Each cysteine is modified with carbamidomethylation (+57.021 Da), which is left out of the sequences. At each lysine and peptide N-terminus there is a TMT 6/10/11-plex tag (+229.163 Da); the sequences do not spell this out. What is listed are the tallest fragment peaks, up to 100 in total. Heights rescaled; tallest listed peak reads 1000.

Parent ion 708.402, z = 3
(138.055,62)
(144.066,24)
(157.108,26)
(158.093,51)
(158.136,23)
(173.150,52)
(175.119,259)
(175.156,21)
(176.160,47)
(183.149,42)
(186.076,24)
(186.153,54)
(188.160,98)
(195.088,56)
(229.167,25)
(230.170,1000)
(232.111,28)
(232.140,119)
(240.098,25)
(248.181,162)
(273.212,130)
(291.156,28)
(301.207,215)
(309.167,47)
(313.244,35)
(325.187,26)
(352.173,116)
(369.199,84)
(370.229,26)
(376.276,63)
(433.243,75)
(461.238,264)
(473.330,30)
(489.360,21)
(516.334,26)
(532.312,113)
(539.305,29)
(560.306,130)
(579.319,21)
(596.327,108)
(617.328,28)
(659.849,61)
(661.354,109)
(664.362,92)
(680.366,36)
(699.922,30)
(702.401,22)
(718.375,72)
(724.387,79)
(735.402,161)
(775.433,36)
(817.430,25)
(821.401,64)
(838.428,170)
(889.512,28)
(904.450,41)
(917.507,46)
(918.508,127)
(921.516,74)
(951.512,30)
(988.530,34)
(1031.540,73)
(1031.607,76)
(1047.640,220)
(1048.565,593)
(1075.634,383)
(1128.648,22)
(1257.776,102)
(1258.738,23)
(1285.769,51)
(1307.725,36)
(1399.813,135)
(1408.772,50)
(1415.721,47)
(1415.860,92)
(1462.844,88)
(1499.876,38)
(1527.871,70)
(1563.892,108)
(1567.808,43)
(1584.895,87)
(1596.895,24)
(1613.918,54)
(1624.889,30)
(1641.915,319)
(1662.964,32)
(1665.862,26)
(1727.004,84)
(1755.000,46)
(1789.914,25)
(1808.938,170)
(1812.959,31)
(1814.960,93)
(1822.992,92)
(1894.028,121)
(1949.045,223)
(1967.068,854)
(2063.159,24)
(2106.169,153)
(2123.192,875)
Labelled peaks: 175.119 y1 +R, 232.140 y2 +G, 369.199 y3 +H, 539.305 y5 +GI, 596.327 y6 +G, 724.387 y7 +Q, 838.428 y8 +N, 951.512 y9 +I, 1048.565 y10 +P, 1462.844 y12 +GK, 1563.892 y13 +T, 1662.964 y14 +V, 1822.992 y15 +C, 301.207 b1 +A, 461.238 b2 +C, 560.306 b3 +V, 661.354 b4 +T, 718.375 b5 +G, 1075.634 b6 +K, 1285.769 b8 +PI, 1399.813 b9 +N, 1527.871 b10 +Q, 1584.895 b11 +G, 1641.915 b12 +G, 1755.000 b13 +I, 157.108 y1-H2O, 158.093 y1-NH3, 352.173 y3-NH3, 821.401 y8-NH3, 1031.540 y10-NH3, 1624.889 b12-NH3, 273.212 a1, 433.243 a2, 532.312 a3, 1047.640 a6, 1257.776 a8, 1499.876 a10, 1613.918 a12, 1727.004 a13, 702.401 precursor-H2O(3+), 2123.192 precursor, 195.088 internal HG, 325.187 internal PIN, 516.334 internal TGK, 230.170 whole tag
Match: ACVTGKPINQGGIHGR
Probability: 99%
Chemical formula: C85[13C]8H157N27[15N]2O25S
Monoisotopic mass: 2122.1835 Da
Bonds covered: 15 of 15
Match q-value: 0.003
Observed mass: 2122.184 Da

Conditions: Recorded for this sample: organism: Eulimnogammarus cyaneus; material: whole body; mixed conditions: heat shock (24.6 °C, 24 h), control 6 °C before and after exposition, pooled reference. Protease: trypsin. Instrument for these spectra: Q Exactive. The software merged each recognised isotope cluster into one peak at charge 1.